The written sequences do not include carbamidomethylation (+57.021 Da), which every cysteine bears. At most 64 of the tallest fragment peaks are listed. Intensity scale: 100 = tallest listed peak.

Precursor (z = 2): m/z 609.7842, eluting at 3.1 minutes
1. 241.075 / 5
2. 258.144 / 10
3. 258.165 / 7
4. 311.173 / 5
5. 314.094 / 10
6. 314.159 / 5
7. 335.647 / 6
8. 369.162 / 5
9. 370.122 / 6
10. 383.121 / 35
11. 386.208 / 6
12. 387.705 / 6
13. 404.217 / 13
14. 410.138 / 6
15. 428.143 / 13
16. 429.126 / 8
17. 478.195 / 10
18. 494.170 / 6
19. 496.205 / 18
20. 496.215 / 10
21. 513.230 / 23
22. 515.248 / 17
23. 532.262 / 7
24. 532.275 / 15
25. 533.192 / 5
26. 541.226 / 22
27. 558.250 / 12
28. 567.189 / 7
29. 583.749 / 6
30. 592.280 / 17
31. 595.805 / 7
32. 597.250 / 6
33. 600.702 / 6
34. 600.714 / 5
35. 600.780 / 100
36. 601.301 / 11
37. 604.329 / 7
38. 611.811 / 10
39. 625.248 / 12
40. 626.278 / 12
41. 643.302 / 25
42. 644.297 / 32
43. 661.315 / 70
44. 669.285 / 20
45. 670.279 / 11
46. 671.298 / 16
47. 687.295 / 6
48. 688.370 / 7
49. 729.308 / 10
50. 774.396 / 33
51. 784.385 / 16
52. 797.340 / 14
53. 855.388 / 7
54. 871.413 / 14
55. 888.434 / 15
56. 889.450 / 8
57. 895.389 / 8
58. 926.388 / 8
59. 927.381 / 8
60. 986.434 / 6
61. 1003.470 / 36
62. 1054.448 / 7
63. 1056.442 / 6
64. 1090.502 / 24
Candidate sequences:
1) QSDNIEQEQK (99%)
Formula: C48H79N15O22; Calculated mass: 1217.5524 Da; Matched intensity: 61%; Backbone bonds with an ion: 7 of 9; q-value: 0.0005; Observed mass: 1217.554 Da
Annotated peaks:
y2-NH3+ 258.144
b3-NH3+ 314.094
y3-H2O+ 386.208
y6++ 387.705
y3+ 404.217
b4-NH3+ 428.143
y4-NH3+ 515.248
y4+ 532.275
b5-NH3+ 541.226
b5+ 558.250
prec-H2O++ 600.780
y5-H2O+ 643.302
y5-NH3+ 644.297
y5+ 661.315
b6-H2O+ 669.285
b6-NH3+ 670.279
b6+ 687.295
y6+ 774.396
b7-H2O+ 797.340
y7-NH3+ 871.413
y7+ 888.434
b8-H2O+ 926.388
b8-NH3+ 927.381
y8-NH3+ 986.434
y8+ 1003.470
b9-H2O+ 1054.448
y9+ 1090.502

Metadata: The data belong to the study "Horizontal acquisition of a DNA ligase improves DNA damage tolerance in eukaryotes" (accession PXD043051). Sample origin: Adineta vaga. Sample details: material: whole animal soluble protein extract. Proteolysis: trypsin. Data acquired on timsTOF Pro.